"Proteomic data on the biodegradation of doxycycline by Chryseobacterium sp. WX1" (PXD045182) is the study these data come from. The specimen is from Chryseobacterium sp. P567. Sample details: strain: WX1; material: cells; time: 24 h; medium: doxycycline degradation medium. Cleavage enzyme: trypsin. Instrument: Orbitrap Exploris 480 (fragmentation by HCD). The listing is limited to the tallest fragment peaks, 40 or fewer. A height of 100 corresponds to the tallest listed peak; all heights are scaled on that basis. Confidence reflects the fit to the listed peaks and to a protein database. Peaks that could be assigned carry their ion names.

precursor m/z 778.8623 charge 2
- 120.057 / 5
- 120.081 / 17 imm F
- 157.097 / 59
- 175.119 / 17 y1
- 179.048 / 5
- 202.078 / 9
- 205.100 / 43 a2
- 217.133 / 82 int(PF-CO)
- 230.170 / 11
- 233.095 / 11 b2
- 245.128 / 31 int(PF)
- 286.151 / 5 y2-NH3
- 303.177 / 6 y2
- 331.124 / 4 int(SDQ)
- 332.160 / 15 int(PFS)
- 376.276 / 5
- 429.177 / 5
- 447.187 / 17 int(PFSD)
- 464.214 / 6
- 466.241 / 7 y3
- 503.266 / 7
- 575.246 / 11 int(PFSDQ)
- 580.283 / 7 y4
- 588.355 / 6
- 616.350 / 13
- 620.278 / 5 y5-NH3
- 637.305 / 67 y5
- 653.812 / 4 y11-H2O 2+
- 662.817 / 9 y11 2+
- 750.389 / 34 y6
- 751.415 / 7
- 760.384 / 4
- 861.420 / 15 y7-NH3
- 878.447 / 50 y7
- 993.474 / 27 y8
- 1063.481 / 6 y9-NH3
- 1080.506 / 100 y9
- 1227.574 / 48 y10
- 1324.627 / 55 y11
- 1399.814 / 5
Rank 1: TMPFSDQIGNYQR
Match confidence: 0.99
Modified residues: none | Molecular formula: C67H101N19O22S | Precursor mass error: +0.7 ppm | Intensity explained: 82% | Stretches of unproven order: T1-M2